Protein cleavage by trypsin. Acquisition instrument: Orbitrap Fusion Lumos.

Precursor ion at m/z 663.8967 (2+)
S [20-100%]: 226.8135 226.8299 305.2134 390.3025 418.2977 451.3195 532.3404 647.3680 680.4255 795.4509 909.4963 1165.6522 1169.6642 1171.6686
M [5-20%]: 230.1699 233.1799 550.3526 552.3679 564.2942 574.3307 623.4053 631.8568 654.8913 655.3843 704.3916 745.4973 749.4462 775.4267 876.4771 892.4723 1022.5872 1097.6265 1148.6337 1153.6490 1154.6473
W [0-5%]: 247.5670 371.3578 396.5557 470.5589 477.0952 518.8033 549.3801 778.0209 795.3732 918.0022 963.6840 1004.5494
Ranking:
  [+304.2071]-INN[+0.9840]GATK[+304.2071]	50%
  [+304.2071]-LNN[+0.9840]GATK[+304.2071]	50%
The I/L forms fit the peaks equally well.
Fragment matches (best match):
  305.2134 tag ion
  390.3025 a1
  418.2977 b1
  451.3195 y1
  532.3404 b2
  552.3679 y2
  623.4053 y3
  647.3680 b3
  654.8913 precursor-H2O++
  655.3843 precursor-NH3++
  680.4255 y4
  704.3916 b4
  775.4267 b5
  795.4509 y5
  876.4771 b6
  892.4723 y6-NH3
  909.4963 y6